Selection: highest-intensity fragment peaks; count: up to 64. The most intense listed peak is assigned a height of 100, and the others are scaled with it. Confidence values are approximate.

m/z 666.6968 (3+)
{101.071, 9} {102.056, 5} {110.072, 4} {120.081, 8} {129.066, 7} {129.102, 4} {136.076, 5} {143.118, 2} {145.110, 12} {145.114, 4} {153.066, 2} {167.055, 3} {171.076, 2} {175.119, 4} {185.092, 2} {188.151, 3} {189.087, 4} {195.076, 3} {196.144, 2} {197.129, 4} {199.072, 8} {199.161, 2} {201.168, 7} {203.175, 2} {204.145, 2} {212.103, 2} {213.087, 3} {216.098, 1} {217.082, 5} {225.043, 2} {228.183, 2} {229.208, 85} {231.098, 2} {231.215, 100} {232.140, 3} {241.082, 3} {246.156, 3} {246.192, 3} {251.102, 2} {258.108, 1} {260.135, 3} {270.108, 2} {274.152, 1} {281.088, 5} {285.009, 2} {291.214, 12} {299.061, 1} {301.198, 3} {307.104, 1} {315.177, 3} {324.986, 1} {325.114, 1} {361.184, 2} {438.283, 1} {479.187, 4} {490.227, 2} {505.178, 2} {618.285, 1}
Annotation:
* 291.214 = y1 +K[iTRAQ4plex]
* 438.283 = y2 +F
* 232.140 = b1 +[iTRAQ4plex]-S
* 361.184 = b2 +E
* 490.227 = b3 +E
* 618.285 = b4 +Q
* 204.145 = a1
* 101.071 = immonium Q
* 102.056 = immonium E
* 120.081 = immonium F
* 145.110 = tag ion
Putative peptide: [iTRAQ4plex]-SEEQLK[iTRAQ4plex]EEGIEFK[iTRAQ4plex] (confidence 90%)
Modified residues: an iTRAQ 4-plex tag on the N-terminus, an iTRAQ 4-plex tag on K6 and an iTRAQ 4-plex tag on K13; Monoisotopic mass: 1997.0683 Da; Precursor mass error: +0.2 ppm; Share of listed intensity explained: 15%; Cleavages seen: 6 of 12; Protein match: Dihydrolipoyl dehydrogenase, mitochondrial (Dld, O08749); Observed mass: 1997.069 Da; Order not shown by the fragments: L5-E11

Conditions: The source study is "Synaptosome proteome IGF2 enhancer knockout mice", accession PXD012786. Species sampled: Mus musculus. An enhancer in the IGF2 locus found hypomethylated in neurons of people with major psychosis was deleted in mice to test its role in dopamine function. Striatal synaptosomes from wild-type and Igf2 enhancer knockout mice (two pools of three mice per genotype) were compared by iTRAQ 4-plex quantitative proteomics. Experimental condition: strain: 129S1 background; material: striatal synaptosomes; itraq channels: wild type and Igf2 enhancer knockout striatum pools. Proteolysis was carried out with trypsin. The experiment used Q Exactive as its mass spectrometer.